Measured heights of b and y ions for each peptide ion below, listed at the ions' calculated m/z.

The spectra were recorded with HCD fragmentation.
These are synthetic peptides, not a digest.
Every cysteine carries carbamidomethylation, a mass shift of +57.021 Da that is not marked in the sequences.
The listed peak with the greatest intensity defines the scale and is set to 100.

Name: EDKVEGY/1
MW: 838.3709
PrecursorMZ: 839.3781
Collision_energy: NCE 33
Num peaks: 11
182.08 7 y1
239.10 6 y2
245.08 3 b2
368.15 1 y3
373.17 37 b3
467.21 3 y4
472.24 100 b4
595.31 14 y5
601.28 38 b5
658.30 11 b6
710.34 2 y6

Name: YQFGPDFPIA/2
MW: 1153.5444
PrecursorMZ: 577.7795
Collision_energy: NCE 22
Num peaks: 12
203.14 6 y2
292.13 12 b2
300.19 38 y3
439.20 4 b3
447.26 8 y4
659.34 6 y6
708.30 8 b6
716.36 4 y7
855.37 100 b7
863.43 6 y8
952.42 15 b8
1065.50 6 b9

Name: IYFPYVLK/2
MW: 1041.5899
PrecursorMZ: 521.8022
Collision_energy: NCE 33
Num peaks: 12
147.11 9 y1
260.20 14 y2
277.15 48 b2
310.19 6 y5++
359.27 18 y3
383.73 4 y6++
424.22 1 b3
522.33 12 y4
619.38 91 y5
766.45 100 y6
783.41 3 b6
929.51 34 y7

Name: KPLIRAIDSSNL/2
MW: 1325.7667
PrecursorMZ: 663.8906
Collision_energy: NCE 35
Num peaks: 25
132.10 32 y1
226.15 19 b2
246.14 18 y2
333.18 4 y3
339.24 11 b3
340.23 3 b6++
396.78 6 b7++
420.21 5 y4
452.32 6 b4
454.29 17 b8++
497.81 7 b9++
541.32 17 b10++
598.34 29 b11++
599.84 2 y11++
608.42 6 b5
679.46 5 b6
792.55 12 b7
875.46 14 y8
907.57 32 b8
988.54 24 y9
994.60 6 b9
1081.64 14 b10
1101.63 31 y10
1195.68 13 b11
1198.68 100 y11

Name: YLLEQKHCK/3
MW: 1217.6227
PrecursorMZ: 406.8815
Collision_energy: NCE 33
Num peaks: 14
147.11 78 y1
277.15 19 b2
286.65 3 y4++
307.14 71 y2
350.68 11 y5++
415.20 24 y6++
444.20 100 y3
471.74 85 y7++
519.28 4 b4
528.29 26 y8++
572.30 37 y4
700.36 39 y5
829.40 68 y6
942.48 14 y7

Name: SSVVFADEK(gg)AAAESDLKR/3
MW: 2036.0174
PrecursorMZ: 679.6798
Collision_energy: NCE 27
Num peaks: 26
175.07 8 b2
175.12 5 y1
274.14 23 b3
303.21 1 y2
373.21 11 b4
374.20 2 y6++
409.72 2 y7++
416.30 4 y3
445.24 2 y8++
480.76 1 y9++
520.28 2 b5
531.32 2 y4
601.83 5 y10++
618.36 9 y5
666.35 7 y11++
723.86 19 y12++
747.40 9 y6
759.38 41 y13++
818.44 13 y7
832.92 100 y14++
882.45 60 y15++
889.47 14 y8
931.98 11 y16++
960.51 14 y9
975.50 2 y17++
1202.65 2 y10

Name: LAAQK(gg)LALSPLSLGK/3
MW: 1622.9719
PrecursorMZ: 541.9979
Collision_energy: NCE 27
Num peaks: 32
147.11 2 y1
159.11 1 y3++
185.13 42 b2
204.13 7 y2
256.17 7 b3
307.70 43 y6++
313.68 3 b5++
317.22 6 y3
351.21 20 y7++
370.23 7 b6++
384.22 10 b4
404.25 18 y4
405.75 13 b7++
407.76 2 y8++
462.29 5 b8++
505.80 5 b9++
517.33 9 y5
614.39 100 y6
620.88 10 y11++
626.36 21 b5
684.91 5 y12++
701.42 76 y7
720.43 20 y13++
739.45 16 b6
755.95 12 y14++
810.48 29 b7
814.50 46 y8
885.54 27 y9
923.57 6 b8
998.62 7 y10
1010.60 3 b9
1240.76 1 y11

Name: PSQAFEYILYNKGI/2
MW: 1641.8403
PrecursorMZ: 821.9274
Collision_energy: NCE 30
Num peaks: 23
185.09 32 b2
189.12 5 y2
313.15 91 b3
317.22 75 y3
384.19 100 b4
431.26 75 y4
531.26 33 b5
594.32 68 y5
660.30 47 b6
707.41 70 y6
756.38 6 b13++
773.40 3 y13++
820.49 24 y7
823.36 55 b7
936.45 44 b8
983.56 29 y8
1049.53 29 b9
1112.60 29 y9
1212.59 5 b10
1259.67 32 y10
1330.70 25 y11
1458.76 7 y12
1545.79 10 y13

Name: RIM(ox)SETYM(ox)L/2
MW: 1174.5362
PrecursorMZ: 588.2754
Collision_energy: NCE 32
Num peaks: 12
132.10 8 y1
270.19 2 b2
279.14 35 y2
317.15 2 b5++
367.68 9 b6++
417.23 7 b3
442.20 3 y3
504.26 3 b4
633.30 22 b5
734.35 68 b6
897.41 100 b7
1044.45 13 b8

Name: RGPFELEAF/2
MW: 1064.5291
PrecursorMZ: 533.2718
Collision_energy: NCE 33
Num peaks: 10
166.09 76 y1
237.12 28 y2
294.15 3 b5++
350.69 3 b6++
415.21 1 b7++
458.25 8 b4
587.29 55 b5
700.38 38 b6
829.42 100 b7
900.46 36 b8

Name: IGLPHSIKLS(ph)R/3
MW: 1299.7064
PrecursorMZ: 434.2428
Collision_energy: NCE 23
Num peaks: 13
171.11 18 b2
175.12 3 y1
284.20 9 b3
303.17 1 b6++
392.21 1 y6++
509.27 57 y8++
565.81 14 y9++
583.30 2 y4
594.32 100 y10++
605.34 3 b6
696.38 1 y5
783.41 5 y6
920.47 1 y7

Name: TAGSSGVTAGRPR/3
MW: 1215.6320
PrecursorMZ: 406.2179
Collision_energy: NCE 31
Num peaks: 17
173.09 22 b2
175.12 12 y1
230.11 3 b3
272.17 8 y2
278.67 1 y5++
329.19 8 y6++
378.73 4 y7++
407.24 12 y8++
450.75 20 y9++
485.29 5 y4
494.27 17 y10++
522.78 100 y11++
556.33 5 y5
558.30 26 y12++
657.38 15 y6
813.47 2 y8
900.50 2 y9